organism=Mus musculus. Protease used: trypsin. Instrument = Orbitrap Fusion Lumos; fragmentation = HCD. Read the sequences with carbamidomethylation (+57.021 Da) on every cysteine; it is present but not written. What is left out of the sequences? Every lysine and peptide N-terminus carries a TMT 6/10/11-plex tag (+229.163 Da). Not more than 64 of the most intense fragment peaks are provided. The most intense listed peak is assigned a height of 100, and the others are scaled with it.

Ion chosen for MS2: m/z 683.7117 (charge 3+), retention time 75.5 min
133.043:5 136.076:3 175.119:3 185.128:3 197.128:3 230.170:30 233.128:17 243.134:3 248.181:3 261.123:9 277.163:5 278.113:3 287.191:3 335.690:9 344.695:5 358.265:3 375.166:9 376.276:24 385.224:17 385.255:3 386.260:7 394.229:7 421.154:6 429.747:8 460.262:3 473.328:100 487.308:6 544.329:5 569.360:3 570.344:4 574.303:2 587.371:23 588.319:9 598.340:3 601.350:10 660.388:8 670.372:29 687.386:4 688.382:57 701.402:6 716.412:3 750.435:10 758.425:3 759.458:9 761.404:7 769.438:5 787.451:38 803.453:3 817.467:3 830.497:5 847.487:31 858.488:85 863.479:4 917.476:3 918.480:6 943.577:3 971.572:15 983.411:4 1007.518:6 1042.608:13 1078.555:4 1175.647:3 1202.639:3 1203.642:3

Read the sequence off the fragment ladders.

The precursor is at m/z 683.7117, its charge is 3+, and its neutral mass is 2048.113 Da.

Reading the y ions from the C-terminus, with water plus a proton (19.018) as the start:
y1 376.276: +357.258 = K(+229.16)
y2 473.328: +97.052 = P
y3 587.371: +114.043 = N
y4 750.435: +163.064 = Y
y5 847.487: +97.052 = P
y6 1007.518: +160.031 = C(+57.02)
y7 1078.555: +71.037 = A
From the end of the y ladder to the whole peptide (MH+): 970.57 = a gap that this step does not resolve

From the N-terminus, the b series, with one proton (1.007) as its origin:
b1 287.191: +286.184 = G with the terminal +229.16
b2 386.260: +99.069 = V
b3 487.308: +101.048 = T
b4 544.329: +57.021 = G
b5 601.350: +57.021 = G
b6 688.382: +87.032 = S
b7 787.451: +99.069 = V
b8 858.488: +71.037 = A
b9 971.572: +113.084 = L/I
b10 1042.608: +71.036 = A
b11 1202.639: +160.031 = C(+57.02)

With a calculated mass of 2048.113 Da, GVTGGSVAIACPYNPK is the matched peptide. The masses do not tell L from I, so that choice is not read from the ladders.

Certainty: almost certain
Explained peaks: 376.276 -> y_1; 473.328 -> y_2; 587.371 -> y_3; 750.435 -> y_4; 847.487 -> y_5; 1007.518 -> y_6; 1078.555 -> y_7; 588.319 -> y_15+++; 287.191 -> b_1; 386.260 -> b_2; 487.308 -> b_3; 544.329 -> b_4; 601.350 -> b_5; 688.382 -> b_6; 787.451 -> b_7; 858.488 -> b_8; 971.572 -> b_9; 1042.608 -> b_10; 1202.639 -> b_11; 569.360 -> y_3-H2O; 570.344 -> y_3-NH3; 670.372 -> b_6-H2O; 769.438 -> b_7-H2O; 358.265 -> a_2; 660.388 -> a_6; 759.458 -> a_7; 830.497 -> a_8; 943.577 -> a_9; 185.128 -> internal AI; 233.128 -> internal PY-CO; 261.123 -> internal PY; 278.113 -> internal YN; 375.166 -> internal PYN; 421.154 -> internal CPY; 133.043 -> imm. C(cam); 136.076 -> imm. Y; 230.170 -> whole tag; 1203.642 -> b_11 isotope